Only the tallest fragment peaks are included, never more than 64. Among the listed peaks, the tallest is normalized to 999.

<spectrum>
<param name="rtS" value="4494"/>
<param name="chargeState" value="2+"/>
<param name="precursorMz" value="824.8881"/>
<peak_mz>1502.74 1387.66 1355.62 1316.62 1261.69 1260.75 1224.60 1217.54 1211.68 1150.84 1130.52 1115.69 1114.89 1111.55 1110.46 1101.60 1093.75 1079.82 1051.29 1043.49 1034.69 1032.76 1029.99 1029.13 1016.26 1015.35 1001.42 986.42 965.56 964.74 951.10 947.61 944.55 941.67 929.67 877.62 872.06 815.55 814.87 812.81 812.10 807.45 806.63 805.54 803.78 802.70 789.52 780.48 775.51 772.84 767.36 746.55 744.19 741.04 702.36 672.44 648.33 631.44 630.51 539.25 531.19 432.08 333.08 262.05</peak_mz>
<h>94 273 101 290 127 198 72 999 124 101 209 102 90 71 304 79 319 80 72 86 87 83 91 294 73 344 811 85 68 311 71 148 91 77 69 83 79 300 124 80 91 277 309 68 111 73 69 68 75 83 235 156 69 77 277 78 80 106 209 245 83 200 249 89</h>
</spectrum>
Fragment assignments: 262.05 = b(2); 333.08 = b(3); 432.08 = b(4); 539.25 = y(4); 648.33 = b(6); 702.36 = y(5); 944.55 = y(7); 1001.42 = y(8); 1110.46 = b(10); 1111.55 = b(10) 13C; 1130.52 = y(9); 1217.54 = y(10); 1224.60 = b(11); 1316.62 = y(11); 1355.62 = b(12); 1387.66 = y(12); 1502.74 = b(13)
Peptide: NFAVSEGELYNMFK (prob. 0.99)
Modified residues: none
Elemental formula: C75H109N17O23S
Calculated mass: 1647.7603 Da
Matched intensity: 42%
Backbone bonds with an ion: 11 of 13
From protein: Uncharacterized protein (SAMN02745229_03708, A0A1M6EC77)
Position in protein: 227-240

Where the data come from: Protease for the digest: trypsin. Fragmentation | CID. Fragment masses are of low resolution, good to about 0.5 m/z.